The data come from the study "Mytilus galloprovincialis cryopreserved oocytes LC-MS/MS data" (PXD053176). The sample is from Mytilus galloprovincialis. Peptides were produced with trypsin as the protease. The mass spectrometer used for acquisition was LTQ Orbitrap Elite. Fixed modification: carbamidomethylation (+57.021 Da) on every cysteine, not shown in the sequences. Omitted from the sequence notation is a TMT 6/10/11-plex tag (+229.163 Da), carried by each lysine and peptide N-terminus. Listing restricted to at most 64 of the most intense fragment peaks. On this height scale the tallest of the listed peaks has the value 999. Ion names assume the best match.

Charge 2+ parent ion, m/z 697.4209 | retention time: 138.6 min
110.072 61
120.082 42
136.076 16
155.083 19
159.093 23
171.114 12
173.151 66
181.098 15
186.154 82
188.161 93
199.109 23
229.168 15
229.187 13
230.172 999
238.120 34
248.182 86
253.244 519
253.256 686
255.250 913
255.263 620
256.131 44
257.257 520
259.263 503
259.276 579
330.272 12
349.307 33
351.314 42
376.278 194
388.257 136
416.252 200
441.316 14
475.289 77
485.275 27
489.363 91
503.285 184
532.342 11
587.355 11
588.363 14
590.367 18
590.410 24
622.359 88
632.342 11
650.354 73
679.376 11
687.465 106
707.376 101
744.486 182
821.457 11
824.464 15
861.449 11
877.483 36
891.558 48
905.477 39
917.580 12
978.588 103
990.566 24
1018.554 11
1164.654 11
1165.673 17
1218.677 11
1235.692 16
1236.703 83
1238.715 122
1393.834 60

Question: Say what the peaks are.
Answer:
* 376.278 = y1 +K
* 489.363 = y2 +L
* 590.410 = y3 +T
* 687.465 = y4 +P
* 744.486 = y5 +G
* 891.558 = y6 +F
* 978.588 = y7 +S
* 416.252 = b1 +W
* 503.285 = b2 +S
* 650.354 = b3 +F
* 707.376 = b4 +G
* 905.477 = b6 +PT
* 1018.554 = b7 +L
* 485.275 = b2-H2O
* 632.342 = b3-H2O
* 388.257 = a1
* 475.289 = a2
* 622.359 = a3
* 679.376 = a4
* 877.483 = a6
* 990.566 = a7
* 1393.834 = p
* 238.120 = internal-GPT-H2O
* 256.131 = internal-GPT
* 120.082 = imm F
* 159.093 = imm W
* 230.172 = cleaved tag

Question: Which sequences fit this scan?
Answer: WSFGPTLK (prob. 99%)